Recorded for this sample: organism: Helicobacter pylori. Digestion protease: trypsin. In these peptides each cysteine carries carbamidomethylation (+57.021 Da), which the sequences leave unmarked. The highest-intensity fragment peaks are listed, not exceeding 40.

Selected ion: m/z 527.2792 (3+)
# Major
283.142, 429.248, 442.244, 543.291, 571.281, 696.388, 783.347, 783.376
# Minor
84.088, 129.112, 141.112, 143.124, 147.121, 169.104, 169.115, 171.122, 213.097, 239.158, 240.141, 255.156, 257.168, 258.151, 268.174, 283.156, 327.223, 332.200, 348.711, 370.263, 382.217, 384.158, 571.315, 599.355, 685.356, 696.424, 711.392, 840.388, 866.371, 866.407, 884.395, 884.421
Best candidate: GLRDEPDTPAVPGQK
How sure: 0.90
Mods: none
Formula: C67H110N20O24
Monoisotopic mass: 1578.8002 Da
Precursor mass error: +9.9 ppm
Intensity explained: 56%
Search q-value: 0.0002
Measured neutral mass: 1578.816 Da
Residues the ladder does not order: G1-D4, P6-D7, A10-V11, G13-K15
Assigned peaks: 429.248 (y4) | 543.291 (a5) | 783.376 (b7) | 571.281 (b5) | 283.142 (PGQ internal) | 442.244 (b4) | 332.200 (y3) | 258.151 (y2-17) | 866.407 (b8-18) | 599.355 (y6) | 348.711 (y7(2+)) | 884.421 (b8)